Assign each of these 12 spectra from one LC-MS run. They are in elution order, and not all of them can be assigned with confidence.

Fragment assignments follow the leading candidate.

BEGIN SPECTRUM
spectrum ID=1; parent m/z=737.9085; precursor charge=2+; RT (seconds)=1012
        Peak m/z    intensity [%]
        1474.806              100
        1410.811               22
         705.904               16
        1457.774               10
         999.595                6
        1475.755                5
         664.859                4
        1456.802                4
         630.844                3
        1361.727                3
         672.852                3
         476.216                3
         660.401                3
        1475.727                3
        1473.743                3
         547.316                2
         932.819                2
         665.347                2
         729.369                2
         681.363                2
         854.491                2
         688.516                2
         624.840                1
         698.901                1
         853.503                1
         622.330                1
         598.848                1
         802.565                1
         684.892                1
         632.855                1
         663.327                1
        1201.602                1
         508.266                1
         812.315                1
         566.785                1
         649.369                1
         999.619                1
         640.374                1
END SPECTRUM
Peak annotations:
| m/z | ion |
|---|---|
| 476.22 | b4 |
| 547.32 | y5 |
| 622.33 | y11-NH3++ |
| 630.84 | y11++ |
| 649.37 | y12-CH4SO++ |
| 660.40 | y6 |
| 664.86 | b12++ |
| 672.85 | y12-NH3++ |
| 681.36 | y12++ |
| 705.90 | parent-CH4SO++ |
| 999.60 | y9 |
| 1361.73 | y12 |
| 1474.81 | parent |
Peptide candidates: {"ITNM(+15.99)PNKLGTNKK": 0.90}
PTMs: oxidation on M4; Cleavages seen: 6 of 12; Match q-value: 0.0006; Measured neutral mass: 1473.802 Da

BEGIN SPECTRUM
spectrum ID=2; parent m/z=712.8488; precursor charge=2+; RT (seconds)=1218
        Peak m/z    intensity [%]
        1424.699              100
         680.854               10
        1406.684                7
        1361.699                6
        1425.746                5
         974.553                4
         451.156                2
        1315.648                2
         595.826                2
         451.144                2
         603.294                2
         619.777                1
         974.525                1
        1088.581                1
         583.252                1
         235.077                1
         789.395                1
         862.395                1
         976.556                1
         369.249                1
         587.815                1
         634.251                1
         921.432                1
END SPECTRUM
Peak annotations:
| m/z | ion |
|---|---|
| 235.08 | b2 |
| 451.14 | b4 |
| 595.83 | y11++ |
| 680.85 | parent-CH4SO++ |
| 862.40 | b8 |
| 974.55 | y9 |
| 1424.70 | parent |
Peptide candidates: {"M(+15.99)STDPSKVSTIDK": 0.90}
PTMs: oxidation on M1; Cleavages seen: 3 of 12; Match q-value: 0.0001; Measured neutral mass: 1423.683 Da

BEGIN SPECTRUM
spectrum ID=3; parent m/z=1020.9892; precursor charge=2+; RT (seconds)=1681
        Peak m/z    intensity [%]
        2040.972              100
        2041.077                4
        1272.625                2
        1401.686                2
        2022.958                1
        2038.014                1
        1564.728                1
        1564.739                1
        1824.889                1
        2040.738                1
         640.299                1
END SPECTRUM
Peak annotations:
| m/z | ion |
|---|---|
| 640.30 | b5 |
| 1272.63 | y10 |
| 1401.69 | y11 |
| 1564.74 | y12 |
| 1824.89 | y14 |
| 2040.97 | parent |
Peptide candidates: {"SEFIYEPHQYSEKIDR": 0.90}
PTMs: none; Cleavages seen: 4 of 15; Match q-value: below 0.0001; Measured neutral mass: 2039.964 Da

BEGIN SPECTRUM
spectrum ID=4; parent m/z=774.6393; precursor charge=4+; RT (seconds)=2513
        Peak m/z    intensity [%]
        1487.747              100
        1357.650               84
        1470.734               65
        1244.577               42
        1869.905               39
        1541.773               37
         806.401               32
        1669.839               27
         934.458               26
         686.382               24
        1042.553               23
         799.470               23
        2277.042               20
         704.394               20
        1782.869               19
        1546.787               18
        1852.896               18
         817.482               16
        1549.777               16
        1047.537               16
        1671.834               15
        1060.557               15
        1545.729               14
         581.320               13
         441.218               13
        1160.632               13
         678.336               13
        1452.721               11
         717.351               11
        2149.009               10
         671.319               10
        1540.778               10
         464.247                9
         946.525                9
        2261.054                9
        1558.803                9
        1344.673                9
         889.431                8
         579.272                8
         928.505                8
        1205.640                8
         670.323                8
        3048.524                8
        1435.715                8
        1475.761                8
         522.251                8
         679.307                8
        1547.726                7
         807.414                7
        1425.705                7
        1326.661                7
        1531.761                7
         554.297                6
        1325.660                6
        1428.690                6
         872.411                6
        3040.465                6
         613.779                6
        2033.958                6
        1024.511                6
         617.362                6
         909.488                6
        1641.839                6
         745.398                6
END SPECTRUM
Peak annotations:
| m/z | ion |
|---|---|
| 617.36 | y5 |
| 686.38 | y6-H2O |
| 704.39 | y6 |
| 717.35 | b19+++ |
| 799.47 | y7-H2O |
| 817.48 | y7 |
| 928.51 | y8-H2O |
| 946.53 | y8 |
| 1042.55 | y9-H2O |
| 1060.56 | y9 |
| 1205.64 | y10-H2O |
| 1671.83 | b15 |
| 2261.05 | b20-H2O |
Peptide candidates: {"(-17.03)-QTHKVDGNPEEILVQNSYNELSQLQTK": 0.60, "anything else": 0.40}
Measured neutral mass: 3094.528 Da

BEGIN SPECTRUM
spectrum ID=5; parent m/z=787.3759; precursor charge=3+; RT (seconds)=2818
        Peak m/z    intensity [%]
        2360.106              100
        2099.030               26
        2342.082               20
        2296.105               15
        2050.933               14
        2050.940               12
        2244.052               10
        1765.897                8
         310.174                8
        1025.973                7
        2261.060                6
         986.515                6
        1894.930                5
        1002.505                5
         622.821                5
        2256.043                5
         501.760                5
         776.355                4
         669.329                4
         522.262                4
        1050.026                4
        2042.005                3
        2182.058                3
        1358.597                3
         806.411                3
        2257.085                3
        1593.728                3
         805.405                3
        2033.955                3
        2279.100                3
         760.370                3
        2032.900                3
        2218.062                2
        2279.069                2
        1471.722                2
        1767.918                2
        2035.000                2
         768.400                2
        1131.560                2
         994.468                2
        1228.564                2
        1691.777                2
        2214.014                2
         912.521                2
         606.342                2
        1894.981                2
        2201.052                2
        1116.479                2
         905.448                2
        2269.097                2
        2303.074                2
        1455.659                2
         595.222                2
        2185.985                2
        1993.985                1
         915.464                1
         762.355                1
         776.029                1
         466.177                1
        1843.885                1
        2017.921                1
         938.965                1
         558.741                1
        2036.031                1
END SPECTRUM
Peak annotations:
| m/z | ion |
|---|---|
| 310.17 | y2 |
| 466.18 | b4 |
| 501.76 | y8++ |
| 522.26 | y4 |
| 558.74 | b10++ |
| 595.22 | b5 |
| 622.82 | y10++ |
| 669.33 | y5 |
| 768.40 | y6 |
| 805.41 | y13++ |
| 905.45 | y7 |
| 938.97 | y16-H2O++ |
| 1002.51 | y8 |
| 1025.97 | b18++ |
| 1050.03 | y18++ |
| 1116.48 | b10 |
| 1131.56 | y9 |
| 1358.60 | b12 |
| 1455.66 | b13 |
| 1691.78 | b15 |
| 1765.90 | y15 |
| 1894.93 | y16 |
| 2032.90 | b18-H2O |
| 2042.01 | y17 |
| 2050.93 | b18 |
| 2099.03 | y18 |
| 2182.06 | y19-CH4SO |
| 2214.01 | b19 |
| 2360.11 | parent |
Peptide candidates: {"NM(+15.99)GFEGVHLDIEPHVFPDYK": 0.99}
PTMs: oxidation on M2; Cleavages seen: 14 of 19; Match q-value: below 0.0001; Measured neutral mass: 2359.106 Da

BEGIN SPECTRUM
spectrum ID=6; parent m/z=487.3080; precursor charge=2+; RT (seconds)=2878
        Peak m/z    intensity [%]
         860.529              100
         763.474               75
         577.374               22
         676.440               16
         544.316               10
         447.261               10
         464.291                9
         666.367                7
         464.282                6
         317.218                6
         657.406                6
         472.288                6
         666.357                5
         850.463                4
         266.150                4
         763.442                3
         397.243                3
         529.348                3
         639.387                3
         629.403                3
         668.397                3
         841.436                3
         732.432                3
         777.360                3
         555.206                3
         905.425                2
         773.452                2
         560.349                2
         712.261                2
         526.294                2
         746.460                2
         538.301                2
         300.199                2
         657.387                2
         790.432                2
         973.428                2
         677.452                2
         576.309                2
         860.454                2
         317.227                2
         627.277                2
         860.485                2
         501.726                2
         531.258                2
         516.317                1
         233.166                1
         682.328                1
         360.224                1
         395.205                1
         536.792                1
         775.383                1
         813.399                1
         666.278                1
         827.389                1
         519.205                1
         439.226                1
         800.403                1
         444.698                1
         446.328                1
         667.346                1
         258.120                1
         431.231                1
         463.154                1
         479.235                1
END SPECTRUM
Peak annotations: no ion series assigned
Peptide candidates: unassigned
Measured neutral mass: 972.601 Da

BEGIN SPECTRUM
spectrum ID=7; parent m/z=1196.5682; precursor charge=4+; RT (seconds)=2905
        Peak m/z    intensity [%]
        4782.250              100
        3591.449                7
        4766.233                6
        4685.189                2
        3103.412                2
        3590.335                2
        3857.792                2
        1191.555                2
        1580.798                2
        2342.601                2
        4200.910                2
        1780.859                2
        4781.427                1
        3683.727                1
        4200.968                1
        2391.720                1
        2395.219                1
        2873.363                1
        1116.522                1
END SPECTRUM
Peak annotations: no ion series assigned
Peptide candidates: not identified
Measured neutral mass: 4782.244 Da

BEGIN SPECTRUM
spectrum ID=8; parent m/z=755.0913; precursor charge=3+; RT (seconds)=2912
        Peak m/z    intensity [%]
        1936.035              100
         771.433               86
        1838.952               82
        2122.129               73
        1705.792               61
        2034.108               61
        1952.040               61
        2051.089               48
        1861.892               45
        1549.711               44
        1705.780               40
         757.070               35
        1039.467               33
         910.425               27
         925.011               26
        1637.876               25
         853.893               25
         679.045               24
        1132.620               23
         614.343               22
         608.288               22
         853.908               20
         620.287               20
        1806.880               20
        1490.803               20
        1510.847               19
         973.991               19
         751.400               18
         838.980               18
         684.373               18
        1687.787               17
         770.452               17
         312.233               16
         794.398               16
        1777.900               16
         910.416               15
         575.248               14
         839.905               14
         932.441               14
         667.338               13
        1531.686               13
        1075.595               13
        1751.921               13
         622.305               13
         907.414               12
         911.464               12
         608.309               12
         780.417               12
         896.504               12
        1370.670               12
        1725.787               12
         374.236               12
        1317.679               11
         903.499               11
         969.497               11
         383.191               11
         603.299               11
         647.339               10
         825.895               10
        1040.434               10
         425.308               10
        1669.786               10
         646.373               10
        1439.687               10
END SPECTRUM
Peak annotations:
| m/z | ion |
|---|---|
| 312.23 | b3 |
| 425.31 | b4 |
| 684.37 | y20+++ |
| 911.46 | y18-NH3++ |
| 1075.60 | y10 |
| 1132.62 | y11 |
| 1490.80 | y15 |
| 1637.88 | y16 |
| 1751.92 | y17 |
| 1838.95 | y18 |
| 1952.04 | y19 |
| 2051.09 | y20 |
Peptide candidates: {"VLVISNFTTGVGVSSLKVDEAK": 0.90}
PTMs: none; Cleavages seen: 8 of 21; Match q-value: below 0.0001; Measured neutral mass: 2262.252 Da

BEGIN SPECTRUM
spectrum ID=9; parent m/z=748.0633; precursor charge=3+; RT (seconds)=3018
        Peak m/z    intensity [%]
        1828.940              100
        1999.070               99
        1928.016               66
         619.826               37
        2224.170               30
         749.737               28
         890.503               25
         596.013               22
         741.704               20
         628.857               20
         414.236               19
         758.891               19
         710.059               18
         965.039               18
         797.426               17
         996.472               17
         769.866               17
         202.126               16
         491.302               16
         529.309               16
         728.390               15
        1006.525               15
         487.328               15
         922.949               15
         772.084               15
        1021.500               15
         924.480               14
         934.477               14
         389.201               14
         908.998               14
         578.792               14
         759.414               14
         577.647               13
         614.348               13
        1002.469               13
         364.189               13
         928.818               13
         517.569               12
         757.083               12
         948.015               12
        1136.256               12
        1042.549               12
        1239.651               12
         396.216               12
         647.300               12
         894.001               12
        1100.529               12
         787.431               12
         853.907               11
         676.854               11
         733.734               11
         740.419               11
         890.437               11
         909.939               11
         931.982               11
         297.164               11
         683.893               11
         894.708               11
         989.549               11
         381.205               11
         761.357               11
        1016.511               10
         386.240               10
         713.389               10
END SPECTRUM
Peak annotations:
| m/z | ion |
|---|---|
| 364.19 | y3-NH3 |
| 386.24 | a4 |
| 396.22 | b4-H2O |
| 414.24 | b4 |
| 614.35 | b6 |
| 619.83 | y11++ |
| 676.85 | y12++ |
| 758.89 | b14++ |
| 759.41 | b7-H2O |
| 797.43 | y7 |
| 890.50 | b8 |
| 1828.94 | y16 |
| 1928.02 | y17 |
| 1999.07 | y18 |
Peptide candidates: {"DKAVSIYLNPTKDAMTIFSK": 0.90}
PTMs: none; Cleavages seen: 8 of 19; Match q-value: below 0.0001; Measured neutral mass: 2241.168 Da

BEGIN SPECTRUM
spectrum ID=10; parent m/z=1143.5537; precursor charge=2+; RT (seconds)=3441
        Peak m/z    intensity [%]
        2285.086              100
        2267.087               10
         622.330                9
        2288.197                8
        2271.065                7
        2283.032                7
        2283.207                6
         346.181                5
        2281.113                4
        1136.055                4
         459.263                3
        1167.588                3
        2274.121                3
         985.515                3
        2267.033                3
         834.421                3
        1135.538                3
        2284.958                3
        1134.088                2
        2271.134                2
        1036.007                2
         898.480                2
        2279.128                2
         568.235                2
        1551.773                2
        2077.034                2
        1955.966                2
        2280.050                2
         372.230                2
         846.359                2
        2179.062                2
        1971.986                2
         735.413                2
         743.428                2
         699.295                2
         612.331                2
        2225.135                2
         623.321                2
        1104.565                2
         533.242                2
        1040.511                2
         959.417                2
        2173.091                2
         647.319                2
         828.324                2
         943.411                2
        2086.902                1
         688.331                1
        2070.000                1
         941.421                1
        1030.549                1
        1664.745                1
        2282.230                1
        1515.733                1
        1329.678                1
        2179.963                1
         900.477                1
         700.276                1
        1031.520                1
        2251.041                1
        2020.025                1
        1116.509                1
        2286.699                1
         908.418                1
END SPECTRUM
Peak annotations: no ion series assigned
Peptide candidates: none found
Measured neutral mass: 2285.093 Da
Part of the spectrum fits: NTNGQAMQIDNLSYIYLGNR (2+), giving y3 346.18, y5 622.33, y6 735.41, y7 898.48, y8 985.52, y17 1955.97, y18 2070.00

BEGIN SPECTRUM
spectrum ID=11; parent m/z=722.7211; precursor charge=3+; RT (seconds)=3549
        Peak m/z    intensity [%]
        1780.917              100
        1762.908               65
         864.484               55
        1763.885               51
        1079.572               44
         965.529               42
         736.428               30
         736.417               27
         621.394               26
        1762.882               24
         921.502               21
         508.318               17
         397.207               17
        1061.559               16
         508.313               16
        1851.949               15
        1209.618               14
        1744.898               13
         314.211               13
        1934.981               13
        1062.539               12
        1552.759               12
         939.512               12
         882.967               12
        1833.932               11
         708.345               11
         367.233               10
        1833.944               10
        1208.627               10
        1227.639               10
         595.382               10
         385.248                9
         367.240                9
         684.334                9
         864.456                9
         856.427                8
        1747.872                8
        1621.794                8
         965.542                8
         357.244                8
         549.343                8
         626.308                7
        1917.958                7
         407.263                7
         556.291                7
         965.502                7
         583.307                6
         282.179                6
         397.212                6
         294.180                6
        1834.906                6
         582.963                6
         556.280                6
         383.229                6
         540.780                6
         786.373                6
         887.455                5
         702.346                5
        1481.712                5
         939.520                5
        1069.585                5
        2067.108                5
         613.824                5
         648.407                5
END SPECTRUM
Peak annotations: no ion series assigned
Peptide candidates: unassigned
Measured neutral mass: 2165.141 Da

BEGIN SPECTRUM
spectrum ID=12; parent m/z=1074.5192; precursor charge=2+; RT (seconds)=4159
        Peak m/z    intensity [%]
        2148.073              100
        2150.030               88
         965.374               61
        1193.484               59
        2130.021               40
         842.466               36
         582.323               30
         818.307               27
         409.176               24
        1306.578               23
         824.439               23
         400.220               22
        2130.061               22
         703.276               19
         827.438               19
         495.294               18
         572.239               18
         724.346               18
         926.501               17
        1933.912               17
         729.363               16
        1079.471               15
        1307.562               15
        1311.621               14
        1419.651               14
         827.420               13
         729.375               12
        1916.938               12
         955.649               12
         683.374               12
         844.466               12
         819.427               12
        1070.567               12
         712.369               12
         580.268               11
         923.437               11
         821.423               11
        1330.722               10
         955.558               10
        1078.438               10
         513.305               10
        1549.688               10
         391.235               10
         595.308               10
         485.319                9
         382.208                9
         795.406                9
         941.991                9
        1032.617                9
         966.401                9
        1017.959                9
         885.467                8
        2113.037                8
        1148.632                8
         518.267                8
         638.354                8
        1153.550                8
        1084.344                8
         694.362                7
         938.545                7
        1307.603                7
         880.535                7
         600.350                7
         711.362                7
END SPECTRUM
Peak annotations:
| m/z | ion |
|---|---|
| 382.21 | b4-H2O |
| 400.22 | b4 |
| 409.18 | y3 |
| 495.29 | b5-H2O |
| 513.31 | b5 |
| 572.24 | y4 |
| 582.32 | b6-H2O |
| 703.28 | y5 |
| 711.36 | b7-H2O |
| 729.38 | b7 |
| 818.31 | y6 |
| 824.44 | b8-H2O |
| 842.47 | b8 |
| 955.56 | b9 |
| 965.37 | y7 |
| 1070.57 | b10 |
| 1078.44 | y8 |
| 1193.48 | y9 |
| 1306.58 | y10 |
| 1330.72 | b12 |
| 1419.65 | y11 |
Peptide candidates: {"GQTILSELIDIFDMYDM(+15.99)K": 0.99}
PTMs: oxidation on M17; Cleavages seen: 11 of 17; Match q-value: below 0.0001; Measured neutral mass: 2147.024 Da
Probable co-eluting peptide: LTSGTYTLSAQTEQGFQSTK (2+), giving b7 724.35, y10 1153.55, y12 1311.62, y18 1933.91

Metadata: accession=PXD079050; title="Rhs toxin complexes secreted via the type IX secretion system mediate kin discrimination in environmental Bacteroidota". Biological source: Chryseobacterium nematophagum. Overnight culture supernatants were filtered and proteins precipitated with TCA, then digested with trypsin by FASP. Peptides were run by nanoLC on a C18 Aurora column coupled to a timsTOF HT in DDA-PASEF mode. Protease used: trypsin. Instrument | timsTOF HT.